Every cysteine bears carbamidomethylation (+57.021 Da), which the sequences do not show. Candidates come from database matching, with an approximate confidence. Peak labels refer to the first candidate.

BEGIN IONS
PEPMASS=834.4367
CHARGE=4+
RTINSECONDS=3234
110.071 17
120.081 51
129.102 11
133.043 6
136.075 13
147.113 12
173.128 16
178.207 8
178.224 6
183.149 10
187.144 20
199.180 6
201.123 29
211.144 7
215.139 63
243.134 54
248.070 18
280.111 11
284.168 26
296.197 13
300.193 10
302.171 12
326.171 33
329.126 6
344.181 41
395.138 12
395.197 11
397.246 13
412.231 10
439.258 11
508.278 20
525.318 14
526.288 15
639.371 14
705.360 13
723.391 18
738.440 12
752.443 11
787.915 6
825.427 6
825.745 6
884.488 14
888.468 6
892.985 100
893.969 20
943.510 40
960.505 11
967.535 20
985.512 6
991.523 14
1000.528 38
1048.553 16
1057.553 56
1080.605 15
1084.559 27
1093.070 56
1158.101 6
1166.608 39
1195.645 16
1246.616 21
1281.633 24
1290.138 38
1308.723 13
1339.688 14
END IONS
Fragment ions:
mz,ion
147.113,y1 +K
284.168,y2 +H
412.231,y3 +Q
525.318,y4 +L
752.443,y6 +NL
967.535,y8 +SQ
1080.605,y9 +L
1195.645,y10 +D
1308.723,y11 +L
723.391,y12^2+ +H
787.915,y13^2+ +E
892.985,y15^2+ +PL
943.510,y16^2+ +T
1000.528,y17^2+ +N
1057.553,y18^2+ +N
705.360,y18^3+
1093.070,y19^2+ +A
1166.608,y20^2+ +F
1246.616,y21^2+ +C
1290.138,y22^2+ +S
1339.688,y23^2+ +V
243.134,b2 +LE
344.181,b3 +T
129.102,y1-H2O
395.197,y3-NH3
991.523,y17-H2O^2+
1048.553,y18-H2O^2+
1084.559,y19-NH3^2+
1158.101,y20-NH3^2+
1281.633,y22-NH3^2+
326.171,b3-H2O
439.258,b4-H2O
526.288,b5-H2O
639.371,b6-H2O
738.440,b7-H2O
985.512,b9-H2O
215.139,a2
173.128,int LS-CO
183.149,int PL-CO
201.123,int LS
211.144,int PL
248.070,int SC
300.193,int SLV
302.171,int TLS
395.138,int SCF
110.071,imm(H)
120.081,imm(F)
133.043,imm(C(cam))
Rank 1: LETLSLVSCFANNTPLEHLDLSQNLLQHK
Certainty: very strong, 99%
Close rivals: -
Mods: only the fixed ones
Chemical formula: C146H236N40O47S
Calculated monoisotopic mass: 3333.7027 Da
Error: +4.5 ppm
Matched intensity: 86%
Bonds covered: 22 of 28
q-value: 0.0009
Observed mass: 3333.718 Da
Order not shown by the fragments: L1-E2, L4-L6, P15-L16, S22-Q23, N24-L25

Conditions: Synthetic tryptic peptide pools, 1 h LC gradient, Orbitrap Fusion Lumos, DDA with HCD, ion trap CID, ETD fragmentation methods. Experimental condition: run type: standard; material: synthetic tryptic peptide pool. Fragmentation method: HCD. The peptides are synthetic standards.